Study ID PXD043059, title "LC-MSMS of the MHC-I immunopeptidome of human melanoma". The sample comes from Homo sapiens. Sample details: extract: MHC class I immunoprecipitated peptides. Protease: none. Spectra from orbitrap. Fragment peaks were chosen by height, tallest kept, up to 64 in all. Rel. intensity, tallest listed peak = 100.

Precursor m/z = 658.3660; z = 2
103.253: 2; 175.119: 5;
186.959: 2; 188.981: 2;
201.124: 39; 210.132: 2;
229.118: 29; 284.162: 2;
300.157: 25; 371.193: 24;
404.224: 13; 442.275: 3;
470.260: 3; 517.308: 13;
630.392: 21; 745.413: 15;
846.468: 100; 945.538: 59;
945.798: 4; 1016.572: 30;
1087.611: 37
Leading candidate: DIAAVTDILTQR
Assignment confidence: very strong
Competing matches: none close
Mods: none; Molecular formula: C56H98N16O20; Monoisotopic mass: 1314.7143 Da; Precursor mass error: +2.4 ppm; Share of listed intensity explained: 96%; Backbone bonds with an ion: 9 of 11; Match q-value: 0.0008; Protein's organism: Homo sapiens; Order not fixed by the main ion series: D1-I2, T10-Q11
What each peak is:
103.253: 2 <?>; 175.119: 5 <y_1>;
186.959: 2 <?>; 188.981: 2 <?>;
201.124: 39 <a_2>; 210.132: 2 <?>;
229.118: 29 <b_2>; 284.162: 2 <?>;
300.157: 25 <b_3>; 371.193: 24 <b_4>;
404.224: 13 <y_3>; 442.275: 3 <?>;
470.260: 3 <b_5>; 517.308: 13 <y_4>;
630.392: 21 <y_5>; 745.413: 15 <y_6>;
846.468: 100 <y_7>; 945.538: 59 <y_8>;
945.798: 4 <?>; 1016.572: 30 <y_9>;
1087.611: 37 <y_10>